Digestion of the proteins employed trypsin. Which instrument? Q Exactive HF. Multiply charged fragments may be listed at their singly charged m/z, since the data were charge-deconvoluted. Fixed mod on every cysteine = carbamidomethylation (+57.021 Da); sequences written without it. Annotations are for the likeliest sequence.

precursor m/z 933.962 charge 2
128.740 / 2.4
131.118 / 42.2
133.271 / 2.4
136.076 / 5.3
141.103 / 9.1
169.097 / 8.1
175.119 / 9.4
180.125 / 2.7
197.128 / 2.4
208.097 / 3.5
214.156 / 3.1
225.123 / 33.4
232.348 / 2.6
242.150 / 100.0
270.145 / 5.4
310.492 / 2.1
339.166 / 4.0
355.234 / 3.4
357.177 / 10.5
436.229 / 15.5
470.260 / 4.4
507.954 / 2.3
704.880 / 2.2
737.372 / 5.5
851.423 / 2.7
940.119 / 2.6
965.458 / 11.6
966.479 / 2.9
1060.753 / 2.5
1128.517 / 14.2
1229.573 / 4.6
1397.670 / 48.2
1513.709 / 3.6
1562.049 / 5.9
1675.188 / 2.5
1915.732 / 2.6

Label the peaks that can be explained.
242.150 b(2), 1397.670 y(13), 225.123 b(2)-NH3, 436.229 y(4), 1128.517 y(10), 965.458 y(9), 357.177 internal-QLD, 175.119 y(1), 141.103 internal-PA-CO, 169.097 internal-PA, 737.372 y(7), 270.145 internal-PAT, 136.076 imm(Y), 1229.573 y(11), 470.260 b(4), 355.234 b(3), 214.156 a(2), 851.423 y(8)

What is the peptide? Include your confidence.
1. IQLDPATYNNGMIGGFR [very strong]

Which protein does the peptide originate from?
Mitochondrial phosphate carrier protein (SMACR_04143, A0A8S8ZS97), residues 57 to 73.

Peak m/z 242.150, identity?
m/z 242.150 is labelled b(2), which refers to the first 2 residues (IQ), charge 1+.

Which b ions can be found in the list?
b2, b3 and b4.